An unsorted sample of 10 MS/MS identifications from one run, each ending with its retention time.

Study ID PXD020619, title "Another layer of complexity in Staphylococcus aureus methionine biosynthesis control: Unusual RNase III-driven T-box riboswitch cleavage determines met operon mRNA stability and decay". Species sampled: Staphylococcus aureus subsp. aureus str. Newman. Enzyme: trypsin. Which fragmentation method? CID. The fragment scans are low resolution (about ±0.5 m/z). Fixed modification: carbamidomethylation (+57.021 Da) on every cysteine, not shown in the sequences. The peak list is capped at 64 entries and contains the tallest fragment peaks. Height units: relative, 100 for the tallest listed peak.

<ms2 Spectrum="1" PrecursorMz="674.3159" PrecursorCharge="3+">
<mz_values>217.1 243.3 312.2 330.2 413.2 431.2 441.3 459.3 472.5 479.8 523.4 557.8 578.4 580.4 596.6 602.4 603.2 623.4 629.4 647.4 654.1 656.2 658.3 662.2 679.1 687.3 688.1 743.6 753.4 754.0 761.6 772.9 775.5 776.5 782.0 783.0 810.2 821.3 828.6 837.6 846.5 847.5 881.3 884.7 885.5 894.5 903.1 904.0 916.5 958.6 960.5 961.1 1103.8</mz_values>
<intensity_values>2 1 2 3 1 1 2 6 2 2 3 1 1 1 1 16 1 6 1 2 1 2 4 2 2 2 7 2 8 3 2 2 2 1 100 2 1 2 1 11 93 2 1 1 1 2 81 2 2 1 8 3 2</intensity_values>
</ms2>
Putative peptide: TDIEGMESLSHYWSTVR[Label:13C(6)15N(4)]
Certainty: 99%
Alternative assignments: nothing close
Assignments:
- y5, 658.3
- y6, 821.3
- y10²⁺, 623.4
- y11²⁺, 688.1
- y12²⁺, 753.4
- y13²⁺, 782.0
- y14²⁺, 846.5
- y15²⁺, 903.1
- y15³⁺, 602.4
- y16²⁺, 960.5
- b2, 217.1
- b3, 330.2
- b4, 459.3
- b13²⁺, 775.5
- y14-H2O²⁺, 837.6
- b4-H2O, 441.3
RT: 116.7 min

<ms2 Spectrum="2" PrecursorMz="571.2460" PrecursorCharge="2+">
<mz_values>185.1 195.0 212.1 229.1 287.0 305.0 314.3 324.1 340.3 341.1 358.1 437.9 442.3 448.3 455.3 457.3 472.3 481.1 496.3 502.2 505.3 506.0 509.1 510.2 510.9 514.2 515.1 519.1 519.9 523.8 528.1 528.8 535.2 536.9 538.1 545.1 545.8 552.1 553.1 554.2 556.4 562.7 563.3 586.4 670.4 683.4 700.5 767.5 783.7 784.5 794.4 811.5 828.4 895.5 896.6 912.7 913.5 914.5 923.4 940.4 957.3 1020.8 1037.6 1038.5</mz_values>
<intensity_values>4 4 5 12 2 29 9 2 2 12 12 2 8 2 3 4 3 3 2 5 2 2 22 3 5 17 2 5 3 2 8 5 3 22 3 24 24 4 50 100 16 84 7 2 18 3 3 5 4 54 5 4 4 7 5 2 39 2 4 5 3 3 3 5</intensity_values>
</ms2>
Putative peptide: NNENNNQER[Label:13C(6)15N(4)]
Certainty: 99%
Alternative assignments: nothing close
Assignments:
- y1, 185.1
- y2, 314.3
- y3, 442.3
- y4, 556.4
- y5, 670.4
- y6, 784.5
- y7, 913.5
- y7²⁺, 457.3
- y8²⁺, 514.2
- b2, 229.1
- b3, 358.1
- b4, 472.3
- b5, 586.4
- b7, 828.4
- y6-NH3, 767.5
- y7-H2O, 895.5
- b2-NH3, 212.1
- b3-H2O, 340.3
- b3-NH3, 341.1
- b4-NH3, 455.3
- b6-NH3, 683.4
- b8-NH3, 940.4
- parent-H2O²⁺, 562.7
- y7 isotope, 914.5
RT: 2.6 min

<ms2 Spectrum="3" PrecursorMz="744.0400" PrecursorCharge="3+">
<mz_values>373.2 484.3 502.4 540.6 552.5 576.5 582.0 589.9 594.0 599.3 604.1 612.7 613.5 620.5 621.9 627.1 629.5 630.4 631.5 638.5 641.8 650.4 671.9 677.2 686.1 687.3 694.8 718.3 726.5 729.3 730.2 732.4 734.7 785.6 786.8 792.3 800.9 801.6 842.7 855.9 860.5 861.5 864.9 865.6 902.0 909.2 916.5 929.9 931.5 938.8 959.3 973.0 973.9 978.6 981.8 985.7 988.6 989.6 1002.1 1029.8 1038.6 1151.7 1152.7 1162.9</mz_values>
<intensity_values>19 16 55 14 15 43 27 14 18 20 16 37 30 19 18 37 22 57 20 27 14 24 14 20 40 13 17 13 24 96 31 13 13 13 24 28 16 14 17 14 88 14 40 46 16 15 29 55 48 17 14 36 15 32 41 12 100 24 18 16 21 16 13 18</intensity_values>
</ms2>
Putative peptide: K[Label:13C(6)15N(2)]EGNDISIITYGAMVQESMK[Label:13C(6)15N(2)]
Certainty: 99%
Alternative assignments: nothing close
Assignments:
- y3, 373.2
- y4, 502.4
- y5, 630.4
- y6, 729.3
- y7, 860.5
- y8, 931.5
- y9, 988.6
- y10, 1151.7
- y10²⁺, 576.5
- y11²⁺, 627.1
- b8, 865.6
- b9, 978.6
- b10²⁺, 540.6
- b11²⁺, 621.9
- b12²⁺, 650.4
- b13²⁺, 686.1
- b16²⁺, 864.9
- b17²⁺, 929.9
- b18²⁺, 973.0
- y4-H2O, 484.3
- b19-H2O²⁺, 1029.8
- b19²⁺ or y19-H2O²⁺, 1038.6
- y5 isotope, 631.5
- y6 isotope, 730.2
- y7 isotope, 861.5
- y9 isotope, 989.6
- y10 isotope, 1152.7
RT: 111.5 min

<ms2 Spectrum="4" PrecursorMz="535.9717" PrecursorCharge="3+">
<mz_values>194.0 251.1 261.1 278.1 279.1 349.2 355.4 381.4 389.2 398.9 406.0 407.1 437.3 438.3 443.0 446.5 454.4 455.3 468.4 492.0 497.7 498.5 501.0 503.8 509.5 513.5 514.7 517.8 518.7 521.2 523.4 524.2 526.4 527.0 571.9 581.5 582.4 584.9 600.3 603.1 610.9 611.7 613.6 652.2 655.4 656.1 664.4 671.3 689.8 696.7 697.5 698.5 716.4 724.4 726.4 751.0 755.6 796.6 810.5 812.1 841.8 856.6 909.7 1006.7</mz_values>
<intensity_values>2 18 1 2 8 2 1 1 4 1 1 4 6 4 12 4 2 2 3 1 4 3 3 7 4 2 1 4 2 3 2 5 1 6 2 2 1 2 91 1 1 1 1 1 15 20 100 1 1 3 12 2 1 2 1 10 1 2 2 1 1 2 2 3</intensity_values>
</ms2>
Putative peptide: DYQGK[Label:13C(6)15N(2)]PLVCVGILK[Label:13C(6)15N(2)]
Certainty: 99%
Alternative assignments: nothing close
Assignments:
- y9, 1006.7
- y9²⁺, 503.8
- y10²⁺, 571.9
- y12²⁺, 664.4
- b2, 279.1
- b3, 407.1
- b7, 810.5
- y12-NH3²⁺, 656.1
- b3-H2O, 389.2
- a2, 251.1
- b5 or y11²⁺, 600.3
- y6 or b6, 697.5
RT: 87.6 min

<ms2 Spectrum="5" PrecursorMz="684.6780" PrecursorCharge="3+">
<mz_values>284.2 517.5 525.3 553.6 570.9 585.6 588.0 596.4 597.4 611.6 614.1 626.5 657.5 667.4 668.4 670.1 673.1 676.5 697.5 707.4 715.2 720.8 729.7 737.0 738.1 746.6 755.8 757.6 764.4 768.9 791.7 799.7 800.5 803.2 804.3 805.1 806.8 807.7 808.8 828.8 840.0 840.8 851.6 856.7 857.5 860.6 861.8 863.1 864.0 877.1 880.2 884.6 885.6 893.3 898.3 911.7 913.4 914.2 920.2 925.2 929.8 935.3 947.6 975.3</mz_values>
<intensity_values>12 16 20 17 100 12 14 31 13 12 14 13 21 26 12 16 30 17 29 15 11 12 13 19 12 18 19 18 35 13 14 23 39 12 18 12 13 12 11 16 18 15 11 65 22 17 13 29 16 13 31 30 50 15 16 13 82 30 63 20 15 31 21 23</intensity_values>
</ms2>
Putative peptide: NILIAVDGSHEAEWAFNR[Label:13C(6)15N(4)]
Certainty: 99%
Alternative assignments: nothing close
Assignments:
- y9²⁺, 585.6
- y11²⁺, 657.5
- y13²⁺, 764.4
- y15²⁺, 856.7
- y16²⁺, 913.4
- b5, 525.3
RT: 138.6 min

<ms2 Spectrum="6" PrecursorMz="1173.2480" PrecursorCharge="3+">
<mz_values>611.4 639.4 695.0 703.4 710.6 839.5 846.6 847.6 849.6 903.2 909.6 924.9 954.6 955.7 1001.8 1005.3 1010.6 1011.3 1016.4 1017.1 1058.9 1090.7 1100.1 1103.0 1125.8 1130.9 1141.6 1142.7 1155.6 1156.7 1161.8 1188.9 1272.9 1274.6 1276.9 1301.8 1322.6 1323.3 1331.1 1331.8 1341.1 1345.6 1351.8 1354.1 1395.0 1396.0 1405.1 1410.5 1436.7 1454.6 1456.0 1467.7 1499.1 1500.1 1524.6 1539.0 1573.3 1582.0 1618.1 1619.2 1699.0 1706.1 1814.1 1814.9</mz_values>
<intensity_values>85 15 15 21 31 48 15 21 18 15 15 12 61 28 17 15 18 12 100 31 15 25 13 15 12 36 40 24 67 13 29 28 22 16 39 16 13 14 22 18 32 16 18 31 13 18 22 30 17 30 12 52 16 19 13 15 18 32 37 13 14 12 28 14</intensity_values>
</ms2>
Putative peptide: ENIDLNIYR[Label:13C(6)15N(4)]PLFGNGSSPDEWK[Label:13C(6)15N(2)]DEVPSIER[Label:13C(6)15N(4)]
Certainty: 99%
Alternative assignments: nothing close
Assignments:
- y5, 611.4
- y6, 710.6
- y7, 839.5
- y8, 954.6
- y9, 1090.7
- y10, 1276.9
- y13, 1618.1
- y16²⁺, 924.9
- y18²⁺, 1010.6
- y23²⁺, 1354.1
- y23³⁺, 903.2
- y24²⁺, 1410.5
- y25²⁺, 1467.7
- y26³⁺, 1016.4
- b9, 1141.6
- b11, 1351.8
- b12, 1499.1
- b16, 1814.1
- b24²⁺, 1405.1
- b25²⁺, 1454.6
- b13-NH3, 1539.0
- b24-H2O²⁺, 1396.0
- y8 isotope, 955.7
- b9 isotope, 1142.7
- y13 isotope, 1619.2
- b16 isotope, 1814.9
RT: 131.7 min

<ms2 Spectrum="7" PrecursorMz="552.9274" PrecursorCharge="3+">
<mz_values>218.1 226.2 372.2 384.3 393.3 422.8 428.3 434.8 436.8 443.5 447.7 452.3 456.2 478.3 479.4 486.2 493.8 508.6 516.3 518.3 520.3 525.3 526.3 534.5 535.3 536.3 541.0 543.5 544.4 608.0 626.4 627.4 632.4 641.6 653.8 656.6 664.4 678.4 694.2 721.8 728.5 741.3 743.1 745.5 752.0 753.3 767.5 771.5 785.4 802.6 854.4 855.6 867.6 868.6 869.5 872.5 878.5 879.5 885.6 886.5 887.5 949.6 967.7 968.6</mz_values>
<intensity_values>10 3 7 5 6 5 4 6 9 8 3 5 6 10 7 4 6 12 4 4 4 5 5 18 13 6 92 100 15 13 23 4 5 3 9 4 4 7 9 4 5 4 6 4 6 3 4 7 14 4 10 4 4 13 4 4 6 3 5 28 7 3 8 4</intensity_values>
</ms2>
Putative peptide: DK[Label:13C(6)15N(2)]INEYTGSNNEEK[Label:13C(6)15N(2)]
Certainty: 99%
Alternative assignments: nothing close
Assignments:
- y6, 728.5
- y7, 785.4
- y7²⁺, 393.3
- y8, 886.5
- b7, 872.5
- b7²⁺, 436.8
- b13²⁺, 752.0
- y8-H2O, 868.6
- b7-H2O, 854.4
- b7-H2O isotope, 855.6
- y8-H2O isotope, 869.5
- y8 isotope, 887.5
RT: 34.9 min

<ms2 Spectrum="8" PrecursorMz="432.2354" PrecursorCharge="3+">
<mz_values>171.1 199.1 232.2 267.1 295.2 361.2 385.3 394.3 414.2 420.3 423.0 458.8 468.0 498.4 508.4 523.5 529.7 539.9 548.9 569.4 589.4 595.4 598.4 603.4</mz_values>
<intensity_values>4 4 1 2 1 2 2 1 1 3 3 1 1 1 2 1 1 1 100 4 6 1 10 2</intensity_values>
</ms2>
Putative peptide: VVTRPFSFEGR
Certainty: 99%
Alternative assignments: nothing close
Assignments:
- y5, 595.4
- y7²⁺, 420.3
- y9²⁺, 548.9
- y10²⁺, 598.4
- b2, 199.1
- y10-H2O²⁺, 589.4
RT: 61.4 min

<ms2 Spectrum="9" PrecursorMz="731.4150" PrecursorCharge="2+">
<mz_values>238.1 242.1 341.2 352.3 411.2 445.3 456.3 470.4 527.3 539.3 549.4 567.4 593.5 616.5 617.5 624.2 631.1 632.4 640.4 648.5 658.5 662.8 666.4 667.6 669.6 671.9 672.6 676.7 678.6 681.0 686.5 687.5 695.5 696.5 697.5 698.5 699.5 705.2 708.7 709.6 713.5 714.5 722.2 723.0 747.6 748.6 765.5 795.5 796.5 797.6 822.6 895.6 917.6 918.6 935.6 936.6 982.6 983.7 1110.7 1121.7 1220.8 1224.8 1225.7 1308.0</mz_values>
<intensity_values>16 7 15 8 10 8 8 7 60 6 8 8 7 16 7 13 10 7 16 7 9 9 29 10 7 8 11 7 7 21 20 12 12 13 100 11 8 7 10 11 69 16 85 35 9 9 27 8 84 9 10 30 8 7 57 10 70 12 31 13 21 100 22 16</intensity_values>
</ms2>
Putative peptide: TK[Label:13C(6)15N(2)]NQSVVGIGEVSK[Label:13C(6)15N(2)]
Certainty: 99%
Alternative assignments: nothing close
Assignments:
- y3, 341.2
- y4, 470.4
- y5, 527.3
- y6, 640.4
- y7, 697.5
- y8, 796.5
- y9, 895.6
- y10, 982.6
- y11, 1110.7
- y12, 1224.8
- y13²⁺, 681.0
- b2, 238.1
- b3, 352.3
- b5, 567.4
- b6, 666.4
- b7, 765.5
- b8, 822.6
- b9, 935.6
- b11, 1121.7
- b12, 1220.8
- y13-H2O²⁺, 671.9
- b5-H2O, 549.4
- b6-H2O, 648.5
- b9-H2O, 917.6
- a5, 539.3
- parent-H2O²⁺, 722.2
- b6 isotope, 667.6
- y7 isotope, 698.5
- y8 isotope, 797.6
- b9 isotope, 936.6
- y10 isotope, 983.7
- y12 isotope, 1225.7
RT: 41.5 min

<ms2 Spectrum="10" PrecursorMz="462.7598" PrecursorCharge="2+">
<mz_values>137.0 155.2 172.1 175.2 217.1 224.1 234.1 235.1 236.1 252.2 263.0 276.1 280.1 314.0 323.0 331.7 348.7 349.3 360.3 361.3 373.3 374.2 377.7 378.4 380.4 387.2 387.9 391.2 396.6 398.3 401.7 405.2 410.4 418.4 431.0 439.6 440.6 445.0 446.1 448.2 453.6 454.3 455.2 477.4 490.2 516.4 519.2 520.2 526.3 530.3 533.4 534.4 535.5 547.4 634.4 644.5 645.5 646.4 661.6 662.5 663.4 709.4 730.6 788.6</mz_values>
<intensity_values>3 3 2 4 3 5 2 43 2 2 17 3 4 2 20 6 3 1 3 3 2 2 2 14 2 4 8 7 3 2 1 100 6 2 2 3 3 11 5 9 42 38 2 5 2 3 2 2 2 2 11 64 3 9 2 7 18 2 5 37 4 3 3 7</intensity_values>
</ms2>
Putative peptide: DFQGVSK[Label:13C(6)15N(2)]K[Label:13C(6)15N(2)]
Certainty: 99%
Alternative assignments: nothing close
Assignments:
- y1, 155.2
- y3, 378.4
- y4, 477.4
- y5, 534.4
- y6, 662.5
- y7²⁺, 405.2
- b3, 391.2
- b4, 448.2
- b5, 547.4
- b6, 634.4
- y3-H2O, 360.3
- y5-H2O, 516.4
- y6-H2O, 644.5
- y6-NH3, 645.5
- y6-H2O²⁺, 323.0
- b3-H2O, 373.3
- a2, 235.1
- parent-H2O²⁺, 453.6
- y5 isotope, 535.5
- y6-NH3 isotope, 646.4
- y6 isotope, 663.4
RT: 23.0 min